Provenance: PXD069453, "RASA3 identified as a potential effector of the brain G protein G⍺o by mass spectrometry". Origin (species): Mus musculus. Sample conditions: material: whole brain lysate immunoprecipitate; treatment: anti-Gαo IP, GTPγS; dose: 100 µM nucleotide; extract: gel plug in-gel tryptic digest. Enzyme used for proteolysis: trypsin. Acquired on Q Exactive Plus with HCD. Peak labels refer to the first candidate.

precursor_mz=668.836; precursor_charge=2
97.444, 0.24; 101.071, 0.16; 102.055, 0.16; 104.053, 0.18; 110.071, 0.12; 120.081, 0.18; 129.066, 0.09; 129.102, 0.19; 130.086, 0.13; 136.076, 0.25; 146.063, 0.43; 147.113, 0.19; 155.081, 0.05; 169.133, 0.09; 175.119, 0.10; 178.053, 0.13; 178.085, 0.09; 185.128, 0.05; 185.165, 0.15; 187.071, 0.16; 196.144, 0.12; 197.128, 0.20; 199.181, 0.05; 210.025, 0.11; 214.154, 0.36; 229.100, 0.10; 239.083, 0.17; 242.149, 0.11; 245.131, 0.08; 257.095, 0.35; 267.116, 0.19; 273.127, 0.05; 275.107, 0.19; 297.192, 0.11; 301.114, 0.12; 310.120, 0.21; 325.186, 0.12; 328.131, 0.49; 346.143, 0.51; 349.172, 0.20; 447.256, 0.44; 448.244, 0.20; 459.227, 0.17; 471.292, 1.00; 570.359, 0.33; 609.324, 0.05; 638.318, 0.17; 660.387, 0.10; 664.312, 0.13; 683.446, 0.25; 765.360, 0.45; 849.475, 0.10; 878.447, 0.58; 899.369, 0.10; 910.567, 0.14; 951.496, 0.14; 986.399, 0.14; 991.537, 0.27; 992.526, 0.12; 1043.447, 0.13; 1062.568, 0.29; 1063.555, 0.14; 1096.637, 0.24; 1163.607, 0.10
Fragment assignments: 147.113 [y1]; 349.172 [y3]; 448.244 [y4]; 664.312 [y6]; 765.360 [y7]; 878.447 [y8]; 991.537 [y9]; 1062.568 [y10]; 1163.607 [y11]; 275.107 [b2]; 346.143 [b3]; 459.227 [b4]; 129.102 [y1-H2O]; 130.086 [y1-NH3]; 257.095 [b2-H2O]; 328.131 [b3-H2O]; 146.063 [a1]; 104.053 [immonium M]
Putative peptide: [+42.0106]-MTAILTTDVSDK
Estimated confidence: 85%
Molecular formula: C56H97N13O22S; Neutral mass: 1335.657 Da; Order not fixed by the main ion series: T7-D8, S10-D11